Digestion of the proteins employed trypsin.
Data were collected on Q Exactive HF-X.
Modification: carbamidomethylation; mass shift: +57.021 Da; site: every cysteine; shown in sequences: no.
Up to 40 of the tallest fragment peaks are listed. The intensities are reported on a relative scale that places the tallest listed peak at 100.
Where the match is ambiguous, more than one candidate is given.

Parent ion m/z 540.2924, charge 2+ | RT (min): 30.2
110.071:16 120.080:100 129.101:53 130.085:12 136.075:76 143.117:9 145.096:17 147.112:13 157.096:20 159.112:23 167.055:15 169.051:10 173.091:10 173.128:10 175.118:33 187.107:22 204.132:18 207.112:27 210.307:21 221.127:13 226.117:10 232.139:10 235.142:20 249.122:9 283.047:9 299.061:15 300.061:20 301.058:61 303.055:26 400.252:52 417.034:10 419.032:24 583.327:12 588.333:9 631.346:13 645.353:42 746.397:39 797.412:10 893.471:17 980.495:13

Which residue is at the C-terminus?
K, that is, lysine.

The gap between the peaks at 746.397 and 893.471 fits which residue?
A difference of 147.074 is observed; it matches phenylalanine (F), residue mass 147.068.

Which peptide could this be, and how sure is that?
VSFTGSTPVGK
Est. probability: 99%

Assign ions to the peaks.
120.08,imm(F)
129.10,y(1)-H2O
130.09,y(1)-NH3
147.11,y(1)
159.11,a(2)
187.11,b(2)
204.13,y(2)
400.25,y(4)
588.33,y(6)
645.35,y(7)
746.40,y(8)
893.47,y(9)
980.50,y(10)

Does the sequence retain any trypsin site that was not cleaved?
No missed sites.

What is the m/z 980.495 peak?
m/z 980.495 is identified as y(10), representing the last 10 residues (SFTGSTPVGK), charge 1+.